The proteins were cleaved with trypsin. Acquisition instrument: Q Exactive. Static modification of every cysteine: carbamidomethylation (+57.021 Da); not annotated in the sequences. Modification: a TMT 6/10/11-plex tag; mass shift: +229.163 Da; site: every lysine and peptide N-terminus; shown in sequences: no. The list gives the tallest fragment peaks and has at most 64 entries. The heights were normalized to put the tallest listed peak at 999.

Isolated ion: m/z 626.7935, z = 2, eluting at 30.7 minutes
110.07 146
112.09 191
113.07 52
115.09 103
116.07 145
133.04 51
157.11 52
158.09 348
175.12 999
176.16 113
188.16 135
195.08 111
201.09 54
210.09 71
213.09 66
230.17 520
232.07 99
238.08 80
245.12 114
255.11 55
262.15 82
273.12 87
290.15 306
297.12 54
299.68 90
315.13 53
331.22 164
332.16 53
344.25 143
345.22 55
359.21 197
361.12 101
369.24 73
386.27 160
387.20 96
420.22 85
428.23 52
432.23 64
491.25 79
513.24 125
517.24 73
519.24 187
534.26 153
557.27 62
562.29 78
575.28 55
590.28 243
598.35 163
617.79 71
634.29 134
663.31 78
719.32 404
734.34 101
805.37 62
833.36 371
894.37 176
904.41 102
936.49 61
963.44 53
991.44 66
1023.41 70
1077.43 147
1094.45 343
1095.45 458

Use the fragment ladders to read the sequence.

The 2+ precursor ion, m/z 626.7935, has neutral mass 1251.572 Da.

y fragments, read from the C-terminus, starting with one water and one proton (19.018):
y1 175.12: +156.10 = R
y2 262.15: +87.03 = S
y4 420.22: +158.07 = perhaps A + S, or G + T (order unknown)
y5 534.26: +114.04 = N
y6 663.31: +129.05 = E
y7 734.34: +71.03 = A
y8 894.37: +160.03 = C(+57.02)
Last y -> MH+ (whole peptide): 358.21 = E with the terminal +229.16

The b-ion series, read from the N-terminus, with a start of 1.007 (one proton):
b1 359.21: +358.20 = E with the terminal +229.16
b2 519.24: +160.03 = C(+57.02)
b3 590.28: +71.04 = A
b4 719.32: +129.04 = E
b5 833.36: +114.04 = N
b6 904.41: +71.05 = A
b7 991.44: +87.03 = S
Subtracting water and the last b ion from MH+: 243.13 = perhaps R + S (order unknown)

For the matched peptide, ECAENASSR, the calculated mass is 1251.572 Da.

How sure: near certain
Explained peaks:
imm(R-NH3) 112.09
imm(C(cam)) 133.04
y1-H2O+ 157.11
y1-NH3+ 158.09
y1+ 175.12
int AE 201.09
cleaved tag 230.17
int CA 232.07
y2-NH3+ 245.12
int NAS-H2O 255.11
y2+ 262.15
int NAS 273.12
int AEN-H2O 297.12
int AEN 315.13
a1+ 331.22
y6++ 332.16
b1+ 359.21
int CAE 361.12
y4+ 420.22
a2+ 491.25
y5-NH3+ 517.24
b2+ 519.24
y5+ 534.26
a3+ 562.29
b3+ 590.28
prec-H2O++ 617.79
y6+ 663.31
b4+ 719.32
y7+ 734.34
a5+ 805.37
b5+ 833.36
y8+ 894.37
b6+ 904.41
a7+ 963.44
b7+ 991.44